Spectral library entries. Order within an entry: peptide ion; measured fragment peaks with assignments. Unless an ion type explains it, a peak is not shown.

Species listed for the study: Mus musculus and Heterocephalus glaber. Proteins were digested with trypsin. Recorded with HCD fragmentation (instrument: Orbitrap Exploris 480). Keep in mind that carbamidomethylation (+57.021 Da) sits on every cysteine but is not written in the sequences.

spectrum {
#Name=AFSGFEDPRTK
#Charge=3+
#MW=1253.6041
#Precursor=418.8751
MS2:
745.38 16 [y6]
616.34 9 [y5]
518.76 10 [y9++]
501.32 100 [y4]
484.29 12 [y4-NH3]
475.24 12 [y8++]
392.15 8 [internal FED]
292.13 8 [internal FSG]
251.16 17 [y4++]
219.11 8 [b2]
191.12 41 [a2]
129.10 14 [y1-H2O]
120.08 99 [F immonium]
}
Probability correct: 99%

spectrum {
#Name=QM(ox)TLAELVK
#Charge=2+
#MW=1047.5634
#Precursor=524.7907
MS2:
785.39 38 [b7-H2O]
773.48 82 [y7]
672.42 60 [y6]
672.31 53 [b6-H2O]
559.34 100 [y5]
544.24 17 [b5-NH3]
515.79 79 [precursor-H2O++]
488.31 37 [y4]
473.20 17 [b4-NH3]
415.22 21 [internal TLAE]
360.12 51 [b3-NH3]
359.27 25 [y3]
314.17 34 [internal LAE]
259.08 51 [b2-NH3]
246.18 51 [y2]
201.09 14 [internal AE]
147.11 79 [y1]
130.09 42 [y1-NH3]
129.10 39 [y1-H2O]
}
Probability correct: 99%

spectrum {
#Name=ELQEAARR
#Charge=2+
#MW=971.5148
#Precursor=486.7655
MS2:
798.42 19 [b7]
770.41 2 [a7]
730.39 15 [y6]
713.37 35 [y6-NH3]
712.38 4 [y6-H2O]
602.34 18 [y5]
585.31 43 [y5-NH3]
584.33 4 [y5-H2O]
553.27 3 [b5-H2O]
500.23 3 [b4]
482.23 7 [b4-H2O]
477.76 100 [precursor-H2O++]
473.30 15 [y4]
456.27 25 [y4-NH3]
422.24 56 [y7++]
413.73 4 [y7-NH3++]
402.26 5 [y3]
385.23 17 [y3-NH3]
371.19 7 [b3]
365.70 24 [y6++]
357.19 15 [y6-NH3++]
356.70 4 [y6-H2O++]
353.18 14 [b3-H2O]
331.22 2 [y2]
314.19 5 [y2-NH3]
258.11 6 [internal QE]
243.13 9 [b2]
242.15 7 [internal LQ]
237.15 14 [y4++]
225.12 12 [b2-H2O]
215.14 53 [a2]
175.12 42 [y1]
158.09 2 [y1-NH3]
112.09 10 [R-NH3 immonium]
}
Probability correct: 99%

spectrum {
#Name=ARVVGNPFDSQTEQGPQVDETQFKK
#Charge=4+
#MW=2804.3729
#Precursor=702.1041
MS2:
1387.68 2 [y12-NH3]
1276.65 15 [y11]
1219.63 7 [y10]
1122.58 2 [y9]
1043.52 2 [b10]
994.52 6 [y8]
982.97 10 [y17++]
974.46 2 [y17-NH3++]
956.49 10 [b9]
925.95 5 [y16++ isotope]
925.44 4 [y16++]
895.46 15 [y7]
841.47 4 [b8]
817.91 8 [y14++]
780.42 4 [y6]
767.38 4 [y13++]
694.35 7 [y12-NH3++]
693.86 4 [y12-H2O++]
638.83 9 [y11++]
610.32 6 [y10++]
597.35 100 [b6]
580.32 7 [b6-NH3]
569.35 5 [a6]
550.33 2 [y4]
483.30 7 [b5]
432.17 2 [internal DSQT]
426.28 5 [b4]
422.28 4 [y3]
360.16 14 [internal PFD]
347.70 7 [b7++]
299.18 4 [b6++]
276.17 3 [internal FK]
245.13 2 [internal PF]
217.13 5 [internal PF-CO]
129.10 5 [y1-H2O]
120.08 2 [F immonium]
}
Probability correct: 99%